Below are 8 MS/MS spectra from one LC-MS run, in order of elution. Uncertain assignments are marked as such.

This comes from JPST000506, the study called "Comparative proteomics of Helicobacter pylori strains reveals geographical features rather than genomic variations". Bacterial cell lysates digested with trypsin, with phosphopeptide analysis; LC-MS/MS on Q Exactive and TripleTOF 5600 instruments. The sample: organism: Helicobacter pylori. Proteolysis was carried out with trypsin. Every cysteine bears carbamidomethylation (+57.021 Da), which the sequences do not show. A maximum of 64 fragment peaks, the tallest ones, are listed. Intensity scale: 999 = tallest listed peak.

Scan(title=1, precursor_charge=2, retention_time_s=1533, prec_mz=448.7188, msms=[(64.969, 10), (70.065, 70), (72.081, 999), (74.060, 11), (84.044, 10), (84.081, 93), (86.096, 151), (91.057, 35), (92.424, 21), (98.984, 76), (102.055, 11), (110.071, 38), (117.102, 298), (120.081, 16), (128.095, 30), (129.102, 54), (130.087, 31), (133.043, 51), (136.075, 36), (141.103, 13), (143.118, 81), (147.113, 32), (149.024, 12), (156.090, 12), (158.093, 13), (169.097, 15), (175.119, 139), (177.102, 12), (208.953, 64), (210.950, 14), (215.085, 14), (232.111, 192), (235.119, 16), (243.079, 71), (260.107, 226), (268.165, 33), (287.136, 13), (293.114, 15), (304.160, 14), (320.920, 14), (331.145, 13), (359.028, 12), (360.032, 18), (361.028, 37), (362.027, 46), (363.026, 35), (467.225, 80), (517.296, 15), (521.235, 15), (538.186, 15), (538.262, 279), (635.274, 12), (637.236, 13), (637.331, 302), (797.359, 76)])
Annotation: 175.119 = y1, 304.160 = y2, 467.225 = y3, 538.262 = y4, 637.331 = y5, 797.359 = y6, 260.107 = b2, 158.093 = y1-NH3, 287.136 = y2-NH3, 521.235 = y4-NH3, 232.111 = a2, 293.114 = internal YE, 331.145 = internal CVA, 72.081 = immonium V, 84.044 = immonium E-H2O, 102.055 = immonium E, 133.043 = immonium C(cam), 136.075 = immonium Y
Suggested sequence: VCVAYER
Assignment confidence: 0.99
Competing matches: none in contention

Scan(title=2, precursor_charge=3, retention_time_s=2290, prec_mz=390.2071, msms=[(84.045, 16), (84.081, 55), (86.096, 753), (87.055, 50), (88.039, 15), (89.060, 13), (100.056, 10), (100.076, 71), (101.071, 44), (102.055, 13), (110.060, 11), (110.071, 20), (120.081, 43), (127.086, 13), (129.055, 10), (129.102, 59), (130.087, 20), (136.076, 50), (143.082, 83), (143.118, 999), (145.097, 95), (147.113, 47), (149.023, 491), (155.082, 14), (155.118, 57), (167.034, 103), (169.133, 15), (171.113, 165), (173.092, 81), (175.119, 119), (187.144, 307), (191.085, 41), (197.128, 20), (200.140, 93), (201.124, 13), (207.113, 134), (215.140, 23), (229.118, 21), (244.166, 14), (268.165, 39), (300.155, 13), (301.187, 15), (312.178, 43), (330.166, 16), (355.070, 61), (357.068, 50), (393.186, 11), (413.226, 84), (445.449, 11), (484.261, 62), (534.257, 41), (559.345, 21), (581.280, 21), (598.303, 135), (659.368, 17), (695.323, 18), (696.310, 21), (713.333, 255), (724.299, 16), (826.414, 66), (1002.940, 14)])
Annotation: 175.119 = y1, 312.178 = y2, 413.226 = y3, 207.113 = y3^2, 484.261 = y4, 598.303 = y5, 713.333 = y6, 826.414 = y7, 171.113 = b2, 581.280 = y5-NH3, 695.323 = y6-H2O, 696.310 = y6-NH3, 143.118 = a2, 145.097 = internal AT-CO, 155.082 = internal AT-H2O, 173.092 = internal AT, 187.144 = internal TL-CO, 197.128 = internal TL-H2O, 201.124 = internal LD-CO, 215.140 = internal TL, 229.118 = internal LD, 330.166 = internal TLD, 86.096 = immonium L/I, 87.055 = immonium N, 88.039 = immonium D, 110.071 = immonium H
Suggested sequence: GIATLDNATHR
Assignment confidence: 0.99
Competing matches: none in contention

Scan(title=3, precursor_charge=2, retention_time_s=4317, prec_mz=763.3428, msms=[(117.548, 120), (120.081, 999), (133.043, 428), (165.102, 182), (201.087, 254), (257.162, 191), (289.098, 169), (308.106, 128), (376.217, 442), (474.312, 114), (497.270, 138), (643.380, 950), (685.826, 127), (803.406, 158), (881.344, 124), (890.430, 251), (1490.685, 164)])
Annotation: 376.217 = y3, 643.380 = y6, 803.406 = y7, 890.430 = y8, 201.087 = b2, 257.162 = y2-H2O, 289.098 = internal CQ, 308.106 = internal FC, 497.270 = internal PGITQ, 120.081 = immonium F, 133.043 = immonium C(cam)
Suggested sequence: EAFCQSCPGITQK
Assignment confidence: 0.90
Competing matches: none in contention

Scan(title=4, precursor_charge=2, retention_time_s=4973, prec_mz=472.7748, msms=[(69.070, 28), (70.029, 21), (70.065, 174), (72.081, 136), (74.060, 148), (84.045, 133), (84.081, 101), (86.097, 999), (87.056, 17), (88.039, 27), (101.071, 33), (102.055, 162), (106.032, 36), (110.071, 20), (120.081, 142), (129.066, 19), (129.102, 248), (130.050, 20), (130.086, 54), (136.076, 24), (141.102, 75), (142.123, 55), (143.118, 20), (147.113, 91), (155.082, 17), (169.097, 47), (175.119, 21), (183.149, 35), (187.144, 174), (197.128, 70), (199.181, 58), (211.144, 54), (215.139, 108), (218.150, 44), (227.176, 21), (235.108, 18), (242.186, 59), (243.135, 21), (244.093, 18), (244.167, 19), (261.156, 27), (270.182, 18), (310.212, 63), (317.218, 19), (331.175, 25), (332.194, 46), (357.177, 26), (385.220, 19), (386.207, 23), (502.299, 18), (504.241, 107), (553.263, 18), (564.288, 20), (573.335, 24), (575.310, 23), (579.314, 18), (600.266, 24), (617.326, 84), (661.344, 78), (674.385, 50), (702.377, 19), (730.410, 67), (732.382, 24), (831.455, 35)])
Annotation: 147.113 = y1, 261.156 = y2, 332.194 = y3, 504.241 = y5, 617.326 = y6, 730.410 = y7, 831.455 = y8, 215.139 = b2, 129.102 = y1-H2O, 130.086 = y1-NH3, 197.128 = b2-H2O, 310.212 = b3-H2O, 187.144 = a2, 199.181 = internal LI-CO, 227.176 = internal LI, 244.093 = internal GDA, 357.177 = internal IGDA, 74.060 = immonium T, 84.081 = immonium K-NH3, 86.097 = immonium L/I, 87.056 = immonium N, 88.039 = immonium D
Suggested sequence: ITLIGDANK
Assignment confidence: 0.99
Competing matches: none in contention

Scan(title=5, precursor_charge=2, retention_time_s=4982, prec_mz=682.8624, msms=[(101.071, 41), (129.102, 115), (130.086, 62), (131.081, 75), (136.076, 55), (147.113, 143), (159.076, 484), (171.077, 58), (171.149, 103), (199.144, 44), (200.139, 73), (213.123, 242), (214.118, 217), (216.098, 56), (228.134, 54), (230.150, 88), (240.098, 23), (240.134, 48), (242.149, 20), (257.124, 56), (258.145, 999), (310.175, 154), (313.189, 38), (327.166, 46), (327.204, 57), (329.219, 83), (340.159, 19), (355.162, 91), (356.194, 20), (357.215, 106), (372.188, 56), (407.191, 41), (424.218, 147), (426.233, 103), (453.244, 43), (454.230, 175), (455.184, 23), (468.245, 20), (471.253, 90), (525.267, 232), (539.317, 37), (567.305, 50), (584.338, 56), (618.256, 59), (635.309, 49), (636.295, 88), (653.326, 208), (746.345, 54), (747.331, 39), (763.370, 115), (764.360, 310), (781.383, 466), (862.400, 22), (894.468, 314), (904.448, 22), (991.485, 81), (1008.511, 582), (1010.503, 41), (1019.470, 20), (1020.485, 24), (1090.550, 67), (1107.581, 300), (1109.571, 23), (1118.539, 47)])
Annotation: 147.113 = y1, 310.175 = y2, 424.218 = y3, 525.267 = y4, 653.326 = y5, 781.383 = y6, 894.468 = y7, 1008.511 = y8, 1107.581 = y9, 159.076 = b2, 258.145 = b3, 357.215 = b4, 471.253 = b5, 584.338 = b6, 129.102 = y1-H2O, 130.086 = y1-NH3, 407.191 = y3-NH3, 635.309 = y5-H2O, 636.295 = y5-NH3, 763.370 = y6-H2O, 764.360 = y6-NH3, 991.485 = y8-NH3, 1090.550 = y9-NH3, 240.134 = b3-H2O, 453.244 = b5-H2O, 454.230 = b5-NH3, 131.081 = a2, 230.150 = a3, 329.219 = a4, 171.149 = internal VV-CO, 199.144 = internal VV, 200.139 = internal NI-CO, 214.118 = internal VN, 216.098 = internal TN, 228.134 = internal NI, 242.149 = internal IQ, 257.124 = internal QQ, 313.189 = internal VVN, 327.204 = internal VNI, 356.194 = internal NIQ, 101.071 = immonium Q, 136.076 = immonium Y
Suggested sequence: TGVVNIQQTNYK
Assignment confidence: 0.99
Competing matches: none in contention

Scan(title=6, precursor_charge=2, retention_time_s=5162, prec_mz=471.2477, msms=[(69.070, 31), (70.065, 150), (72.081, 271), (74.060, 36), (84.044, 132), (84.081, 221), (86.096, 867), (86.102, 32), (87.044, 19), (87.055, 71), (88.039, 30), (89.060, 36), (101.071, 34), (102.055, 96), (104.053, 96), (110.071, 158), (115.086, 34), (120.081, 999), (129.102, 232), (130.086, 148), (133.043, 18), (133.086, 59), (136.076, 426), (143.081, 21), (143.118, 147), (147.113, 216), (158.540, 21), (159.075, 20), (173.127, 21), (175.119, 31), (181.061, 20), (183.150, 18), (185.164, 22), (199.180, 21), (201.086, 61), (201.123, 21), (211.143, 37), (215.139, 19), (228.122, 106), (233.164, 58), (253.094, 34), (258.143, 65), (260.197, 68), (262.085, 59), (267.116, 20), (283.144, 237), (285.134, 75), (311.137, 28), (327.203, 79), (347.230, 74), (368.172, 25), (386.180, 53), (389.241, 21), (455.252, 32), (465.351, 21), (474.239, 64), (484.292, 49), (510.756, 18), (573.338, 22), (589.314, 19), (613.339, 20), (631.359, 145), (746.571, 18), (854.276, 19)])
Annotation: 147.113 = y1, 347.230 = y3, 484.292 = y4, 631.359 = y5, 311.137 = b2, 129.102 = y1-H2O, 130.086 = y1-NH3, 613.339 = y5-H2O, 283.144 = a2, 173.127 = internal TV-CO, 201.123 = internal TV, 285.134 = internal FH, 368.172 = internal FHT-H2O, 386.180 = internal FHT, 72.081 = immonium V, 74.060 = immonium T, 84.081 = immonium K-NH3, 110.071 = immonium H, 120.081 = immonium F, 136.076 = immonium Y
Suggested sequence: FYFHTVK
Assignment confidence: 0.80
Competing matches: something unlisted (confidence 0.20)

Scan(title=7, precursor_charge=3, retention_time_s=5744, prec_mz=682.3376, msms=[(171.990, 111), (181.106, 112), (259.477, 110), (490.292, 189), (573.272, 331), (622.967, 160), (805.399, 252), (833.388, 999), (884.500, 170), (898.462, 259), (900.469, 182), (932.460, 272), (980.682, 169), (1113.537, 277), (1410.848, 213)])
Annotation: 490.292 = y4, 898.462 = y8, 1113.537 = y10, 573.272 = b5, 833.388 = b7, 932.460 = b8, 805.399 = a7
Suggested sequence: RSQNSPYVTNSSYATLEK
Assignment confidence: 0.90
Competing matches: none in contention

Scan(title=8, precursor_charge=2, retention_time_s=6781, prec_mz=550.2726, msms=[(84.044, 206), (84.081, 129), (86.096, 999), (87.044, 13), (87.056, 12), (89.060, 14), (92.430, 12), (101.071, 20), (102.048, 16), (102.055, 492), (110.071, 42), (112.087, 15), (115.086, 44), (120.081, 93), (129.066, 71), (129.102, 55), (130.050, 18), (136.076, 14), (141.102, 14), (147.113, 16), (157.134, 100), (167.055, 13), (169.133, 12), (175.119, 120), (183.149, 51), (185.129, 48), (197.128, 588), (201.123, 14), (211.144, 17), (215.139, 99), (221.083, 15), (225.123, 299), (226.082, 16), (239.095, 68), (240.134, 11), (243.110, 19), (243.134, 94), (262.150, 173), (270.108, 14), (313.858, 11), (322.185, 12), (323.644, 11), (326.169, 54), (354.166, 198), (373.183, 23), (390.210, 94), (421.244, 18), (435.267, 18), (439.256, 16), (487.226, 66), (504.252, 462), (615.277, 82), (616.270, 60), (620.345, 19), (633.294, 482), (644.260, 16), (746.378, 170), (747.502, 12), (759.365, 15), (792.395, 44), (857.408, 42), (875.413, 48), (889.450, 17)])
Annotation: 175.119 = y1, 262.150 = y2, 390.210 = y3, 504.252 = y4, 633.294 = y5, 746.378 = y6, 875.413 = y7, 225.123 = b2, 354.166 = b3, 373.183 = y3-NH3, 487.226 = y4-NH3, 616.270 = y5-NH3, 857.408 = y7-H2O, 84.044 = a1, 197.128 = a2, 326.169 = a3, 215.139 = internal IE-CO, 243.110 = internal NQ, 243.134 = internal IE, 86.096 = immonium L/I, 87.056 = immonium N, 101.071 = immonium Q, 102.055 = immonium E, 112.087 = immonium R-NH3
Suggested sequence: (pyro)-QIELENQSR
Assignment confidence: 0.99
Competing matches: none in contention